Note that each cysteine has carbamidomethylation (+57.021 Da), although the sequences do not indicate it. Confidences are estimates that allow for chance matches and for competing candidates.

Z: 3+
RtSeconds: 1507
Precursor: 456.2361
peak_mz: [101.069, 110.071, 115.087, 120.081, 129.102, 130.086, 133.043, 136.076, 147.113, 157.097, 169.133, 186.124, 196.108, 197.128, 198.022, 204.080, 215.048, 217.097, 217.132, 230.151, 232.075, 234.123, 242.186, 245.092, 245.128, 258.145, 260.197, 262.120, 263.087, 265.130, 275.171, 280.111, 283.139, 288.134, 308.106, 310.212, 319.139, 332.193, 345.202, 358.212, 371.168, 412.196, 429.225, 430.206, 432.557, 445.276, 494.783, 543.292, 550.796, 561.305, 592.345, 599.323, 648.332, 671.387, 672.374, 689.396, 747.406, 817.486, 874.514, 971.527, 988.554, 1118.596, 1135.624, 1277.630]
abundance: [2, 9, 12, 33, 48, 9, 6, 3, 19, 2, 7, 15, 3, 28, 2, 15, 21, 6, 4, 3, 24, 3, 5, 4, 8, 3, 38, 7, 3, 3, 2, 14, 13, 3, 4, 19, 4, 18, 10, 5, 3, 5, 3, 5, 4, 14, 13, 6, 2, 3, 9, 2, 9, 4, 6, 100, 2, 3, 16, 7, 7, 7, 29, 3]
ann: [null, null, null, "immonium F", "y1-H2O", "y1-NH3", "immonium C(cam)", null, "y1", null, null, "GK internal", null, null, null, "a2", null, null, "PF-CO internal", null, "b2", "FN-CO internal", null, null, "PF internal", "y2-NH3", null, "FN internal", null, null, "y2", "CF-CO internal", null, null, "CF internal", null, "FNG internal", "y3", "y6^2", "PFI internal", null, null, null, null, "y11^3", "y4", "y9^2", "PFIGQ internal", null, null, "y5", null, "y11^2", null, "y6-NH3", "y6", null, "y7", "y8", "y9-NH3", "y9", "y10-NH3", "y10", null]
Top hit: ACFNGKPFIGQK [0.99]
Mods: only the fixed ones
Elemental formula: C62H95N17O16S
Error: +0.1 ppm
Bonds covered: 11 of 11
Protein's organism: Sordaria macrospora
Neutral mass: 1365.686 Da
Residues whose order the peaks leave open: none

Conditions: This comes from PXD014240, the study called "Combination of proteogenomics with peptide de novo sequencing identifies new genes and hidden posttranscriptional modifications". Source species: Sordaria macrospora. Sample details: strain: R19027 (wild type); genotype: wild type; genome: PRJNA391581; material: mycelium; time: 7 days; medium: BMM liquid medium; method: trypsin digestion, pH 8. The sample was digested using trypsin.